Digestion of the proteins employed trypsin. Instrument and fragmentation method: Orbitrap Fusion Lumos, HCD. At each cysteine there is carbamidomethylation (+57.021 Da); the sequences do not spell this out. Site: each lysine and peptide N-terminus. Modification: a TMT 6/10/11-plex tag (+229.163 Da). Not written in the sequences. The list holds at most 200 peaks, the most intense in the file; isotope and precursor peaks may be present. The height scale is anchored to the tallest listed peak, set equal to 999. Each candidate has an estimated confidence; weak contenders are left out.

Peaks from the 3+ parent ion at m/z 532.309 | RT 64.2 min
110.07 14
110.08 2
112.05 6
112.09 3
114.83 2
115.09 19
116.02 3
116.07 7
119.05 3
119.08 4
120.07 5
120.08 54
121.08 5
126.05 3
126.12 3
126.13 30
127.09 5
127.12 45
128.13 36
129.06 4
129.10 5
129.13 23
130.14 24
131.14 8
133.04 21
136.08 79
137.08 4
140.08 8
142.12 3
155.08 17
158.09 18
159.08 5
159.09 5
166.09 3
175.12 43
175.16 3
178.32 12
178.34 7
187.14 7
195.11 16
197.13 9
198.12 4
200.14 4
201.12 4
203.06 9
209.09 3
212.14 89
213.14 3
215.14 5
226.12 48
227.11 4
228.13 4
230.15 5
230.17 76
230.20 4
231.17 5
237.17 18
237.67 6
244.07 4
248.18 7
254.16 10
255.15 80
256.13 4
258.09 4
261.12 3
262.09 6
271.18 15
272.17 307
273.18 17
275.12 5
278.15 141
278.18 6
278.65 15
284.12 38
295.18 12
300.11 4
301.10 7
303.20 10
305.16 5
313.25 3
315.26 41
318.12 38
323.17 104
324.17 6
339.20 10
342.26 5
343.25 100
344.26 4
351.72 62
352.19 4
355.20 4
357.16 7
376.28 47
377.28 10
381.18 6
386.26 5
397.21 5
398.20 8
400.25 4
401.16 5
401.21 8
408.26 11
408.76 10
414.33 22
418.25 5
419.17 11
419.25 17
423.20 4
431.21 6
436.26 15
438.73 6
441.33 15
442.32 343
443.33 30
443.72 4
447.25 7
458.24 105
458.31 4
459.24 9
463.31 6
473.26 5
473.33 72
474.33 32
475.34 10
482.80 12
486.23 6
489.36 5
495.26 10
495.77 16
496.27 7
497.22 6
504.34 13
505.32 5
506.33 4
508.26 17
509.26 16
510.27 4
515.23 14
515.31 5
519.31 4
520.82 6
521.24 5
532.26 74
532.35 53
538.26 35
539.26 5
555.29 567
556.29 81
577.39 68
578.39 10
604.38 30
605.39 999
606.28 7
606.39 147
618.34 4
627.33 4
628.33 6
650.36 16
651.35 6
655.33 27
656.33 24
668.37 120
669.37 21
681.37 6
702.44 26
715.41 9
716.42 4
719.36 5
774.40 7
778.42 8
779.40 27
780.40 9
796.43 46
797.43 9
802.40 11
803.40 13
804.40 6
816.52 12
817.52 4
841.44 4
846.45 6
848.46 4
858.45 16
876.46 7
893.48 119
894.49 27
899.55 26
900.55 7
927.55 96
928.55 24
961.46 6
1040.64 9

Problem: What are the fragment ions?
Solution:
mz,ion
175.12,y1
272.17,y2
401.21,y3
458.24,y4
555.29,y5
278.15,y5^2+
668.37,y6
796.43,y7
893.48,y8
447.25,y8^2+
495.77,y9^2+
343.25,b1
442.32,b2
605.39,b3
702.44,b4
927.55,b6
1040.64,b7
158.09,y1-NH3
254.16,y2-H2O
255.15,y2-NH3
538.26,y5-NH3
650.36,y6-H2O
651.35,y6-NH3
778.42,y7-H2O
779.40,y7-NH3
876.46,y8-NH3
438.73,y8-NH3^2+
315.26,a1
414.33,a2
577.39,a3
899.55,a6
127.09,int(PG-CO)
155.08,int(PG)
195.11,int(PP)
198.12,int(PQ-CO)
226.12,int(PQ)
261.12,int(YP)
284.12,int(PGE)
323.17,int(PPQ)
339.20,int(PQL)
381.18,int(PGEP)
397.21,int(LPGE)
436.26,int(PPQL)
486.23,int(YPPQ)
112.09,immonium R-NH3
136.08,immonium Y
230.17,tag ion
126.12,reporter ion
126.13,reporter ion
127.12,reporter ion
128.13,reporter ion
129.13,reporter ion
130.14,reporter ion
131.14,reporter ion
137.08,immonium Y iso1
231.17,tag ion iso1
273.18,y2 iso1
278.65,y5^2+ iso1
324.17,int(PPQ) iso1
344.26,b1 iso1
443.33,b2 iso1
459.24,y4 iso1
496.27,y9^2+ iso1
556.29,y5 iso1
578.39,a3 iso1
606.39,b3 iso1
669.37,y6 iso1
780.40,y7-NH3 iso1
797.43,y7 iso1
894.49,y8 iso1
900.55,a6 iso1
928.55,b6 iso1

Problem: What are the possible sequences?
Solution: IVYPPQLPGEPR [0.99]